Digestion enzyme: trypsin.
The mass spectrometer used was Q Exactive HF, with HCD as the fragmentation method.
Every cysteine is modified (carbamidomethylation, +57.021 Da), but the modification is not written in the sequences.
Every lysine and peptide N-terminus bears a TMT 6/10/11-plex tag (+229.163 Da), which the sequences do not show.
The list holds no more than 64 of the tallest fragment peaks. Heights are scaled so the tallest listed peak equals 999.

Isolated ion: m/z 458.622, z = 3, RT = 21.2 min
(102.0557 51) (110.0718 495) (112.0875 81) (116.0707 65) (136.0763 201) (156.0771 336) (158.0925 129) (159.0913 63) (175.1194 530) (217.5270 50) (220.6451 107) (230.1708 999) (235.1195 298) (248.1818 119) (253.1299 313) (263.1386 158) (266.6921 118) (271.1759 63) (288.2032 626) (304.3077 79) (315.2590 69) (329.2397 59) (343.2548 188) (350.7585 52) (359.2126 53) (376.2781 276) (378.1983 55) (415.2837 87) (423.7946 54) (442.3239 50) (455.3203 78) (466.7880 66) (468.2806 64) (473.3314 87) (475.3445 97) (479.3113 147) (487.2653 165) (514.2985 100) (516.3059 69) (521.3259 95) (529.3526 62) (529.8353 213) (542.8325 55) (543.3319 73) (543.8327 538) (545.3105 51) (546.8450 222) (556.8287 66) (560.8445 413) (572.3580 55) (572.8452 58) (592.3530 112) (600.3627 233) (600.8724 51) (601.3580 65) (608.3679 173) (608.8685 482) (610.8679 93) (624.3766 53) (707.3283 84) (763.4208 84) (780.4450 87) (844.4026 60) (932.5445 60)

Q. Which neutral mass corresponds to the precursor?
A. M = (m/z − 1.00728) × 3 = 1372.844 Da.

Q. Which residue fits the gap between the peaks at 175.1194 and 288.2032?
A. Observed 113.0838, residue mass 113.0841, matched to leucine or isoleucine (L/I).

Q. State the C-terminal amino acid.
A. Arginine [R].

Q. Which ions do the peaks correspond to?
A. 230.1708 = whole tag | 288.2032 = y2 | 543.8327 = b5(2+) | 175.1194 = y1 | 343.2548 = b1 | 479.3113 = b4(2+) | 158.0925 = y1-17 | 415.2837 = b3(2+) | 112.0875 = Imm-R-17 | 516.3059 = y6(2+) | 315.2590 = a1 | 271.1759 = y2-17 | 350.7585 = b2(2+) | 102.0557 = Imm-E | 545.3105 = y4

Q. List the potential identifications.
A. LKEQELR
Confidence: very high
Competing matches: -

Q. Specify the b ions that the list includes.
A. b1, b2, b3, b4 and b5.

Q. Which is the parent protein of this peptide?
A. Golgin subfamily A member 4 (Golga4, Q5U4E6), residues 2155 to 2161.